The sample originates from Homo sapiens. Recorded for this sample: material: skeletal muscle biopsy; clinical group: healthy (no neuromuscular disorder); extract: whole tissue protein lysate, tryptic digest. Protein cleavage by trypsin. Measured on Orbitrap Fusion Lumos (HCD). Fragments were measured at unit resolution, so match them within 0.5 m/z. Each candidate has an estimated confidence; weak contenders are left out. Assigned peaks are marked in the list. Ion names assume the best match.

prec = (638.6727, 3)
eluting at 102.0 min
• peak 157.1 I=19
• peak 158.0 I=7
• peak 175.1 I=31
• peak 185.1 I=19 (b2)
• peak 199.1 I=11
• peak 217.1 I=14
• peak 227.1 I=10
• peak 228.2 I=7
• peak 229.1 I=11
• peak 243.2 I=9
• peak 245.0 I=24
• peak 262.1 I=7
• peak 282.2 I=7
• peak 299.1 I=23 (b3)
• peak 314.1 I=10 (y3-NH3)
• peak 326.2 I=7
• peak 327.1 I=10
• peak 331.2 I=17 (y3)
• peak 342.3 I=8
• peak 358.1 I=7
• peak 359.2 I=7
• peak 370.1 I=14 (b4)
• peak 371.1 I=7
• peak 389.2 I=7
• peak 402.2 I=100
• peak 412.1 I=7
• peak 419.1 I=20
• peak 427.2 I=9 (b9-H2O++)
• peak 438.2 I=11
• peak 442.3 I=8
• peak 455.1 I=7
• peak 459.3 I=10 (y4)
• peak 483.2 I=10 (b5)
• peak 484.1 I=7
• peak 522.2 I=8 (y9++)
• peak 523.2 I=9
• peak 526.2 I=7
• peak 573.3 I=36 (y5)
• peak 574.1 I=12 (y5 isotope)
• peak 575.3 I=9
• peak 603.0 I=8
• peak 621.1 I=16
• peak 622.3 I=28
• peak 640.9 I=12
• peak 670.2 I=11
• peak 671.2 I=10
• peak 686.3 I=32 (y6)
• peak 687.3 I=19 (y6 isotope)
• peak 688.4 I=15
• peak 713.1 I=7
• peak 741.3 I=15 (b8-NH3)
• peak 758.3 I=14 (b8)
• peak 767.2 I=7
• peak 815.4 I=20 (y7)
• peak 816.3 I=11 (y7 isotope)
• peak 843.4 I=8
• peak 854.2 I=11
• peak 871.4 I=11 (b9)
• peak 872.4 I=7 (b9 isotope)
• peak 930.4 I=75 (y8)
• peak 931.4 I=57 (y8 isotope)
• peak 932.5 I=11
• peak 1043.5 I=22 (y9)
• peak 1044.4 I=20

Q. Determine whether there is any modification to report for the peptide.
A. No, none to report.

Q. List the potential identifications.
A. ALNALCDGLIDELNQALK (99%)

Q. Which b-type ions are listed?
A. b2, b3, b4, b5, b8 and b9.